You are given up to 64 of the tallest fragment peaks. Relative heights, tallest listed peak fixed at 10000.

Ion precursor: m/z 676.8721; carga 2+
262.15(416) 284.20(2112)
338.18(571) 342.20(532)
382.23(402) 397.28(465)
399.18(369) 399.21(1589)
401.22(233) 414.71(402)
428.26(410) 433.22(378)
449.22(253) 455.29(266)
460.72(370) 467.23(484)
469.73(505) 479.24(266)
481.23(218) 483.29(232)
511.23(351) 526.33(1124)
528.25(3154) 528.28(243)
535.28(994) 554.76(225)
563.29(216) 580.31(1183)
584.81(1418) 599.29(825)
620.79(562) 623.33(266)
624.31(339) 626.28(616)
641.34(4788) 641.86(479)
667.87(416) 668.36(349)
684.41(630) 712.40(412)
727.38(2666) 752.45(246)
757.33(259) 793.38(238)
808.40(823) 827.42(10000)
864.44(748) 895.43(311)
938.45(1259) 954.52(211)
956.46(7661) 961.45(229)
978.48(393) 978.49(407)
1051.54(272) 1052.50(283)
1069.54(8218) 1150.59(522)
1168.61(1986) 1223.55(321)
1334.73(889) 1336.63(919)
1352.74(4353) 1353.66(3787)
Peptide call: ALVLEWLEHSR, confident
PTMs: none; Theoretical neutral mass: 1351.7248 Da; Precursor error: +3.6 ppm; Share of listed intensity explained: 73%; Bond coverage: 8 of 10; Precursor neutral mass: 1351.730 Da; Order not shown by the fragments: A1-L2, S10-R11
Interpreted peaks:
262.15(416)(y2) 284.20(2112)(b3)
338.18(571)(unassigned) 342.20(532)(int(VLE))
382.23(402)(unassigned) 397.28(465)(b4)
399.18(369)(unassigned) 399.21(1589)(y3)
401.22(233)(unassigned) 414.71(402)(unassigned)
428.26(410)(unassigned) 433.22(378)(unassigned)
449.22(253)(unassigned) 455.29(266)(int(LVLE))
460.72(370)(unassigned) 467.23(484)(int(LEHS))
469.73(505)(y7-H2O^2) 479.24(266)(unassigned)
481.23(218)(unassigned) 483.29(232)(unassigned)
511.23(351)(y4-NH3) 526.33(1124)(b5)
528.25(3154)(y4) 528.28(243)(int(VLEW))
535.28(994)(y8^2) 554.76(225)(unassigned)
563.29(216)(unassigned) 580.31(1183)(unassigned)
584.81(1418)(y9^2) 599.29(825)(unassigned)
620.79(562)(unassigned) 623.33(266)(y5-H2O)
624.31(339)(y5-NH3) 626.28(616)(unassigned)
641.34(4788)(y5) 641.86(479)(unassigned)
667.87(416)(precursor-H2O^2) 668.36(349)(precursor-NH3^2)
684.41(630)(a6) 712.40(412)(b6)
727.38(2666)(unassigned) 752.45(246)(unassigned)
757.33(259)(unassigned) 793.38(238)(unassigned)
808.40(823)(unassigned) 827.42(10000)(y6)
864.44(748)(unassigned) 895.43(311)(unassigned)
938.45(1259)(y7-H2O) 954.52(211)(b8)
956.46(7661)(y7) 961.45(229)(unassigned)
978.48(393)(unassigned) 978.49(407)(unassigned)
1051.54(272)(y8-H2O) 1052.50(283)(unassigned)
1069.54(8218)(y8) 1150.59(522)(y9-H2O)
1168.61(1986)(y9) 1223.55(321)(unassigned)
1334.73(889)(unassigned) 1336.63(919)(unassigned)
1352.74(4353)(precursor) 1353.66(3787)(unassigned)

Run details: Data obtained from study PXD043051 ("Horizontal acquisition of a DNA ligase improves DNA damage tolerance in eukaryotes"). The sample was taken from Adineta vaga. Sample conditions: material: whole animal soluble protein extract. The enzyme used for digestion was trypsin. Spectrometer: timsTOF Pro.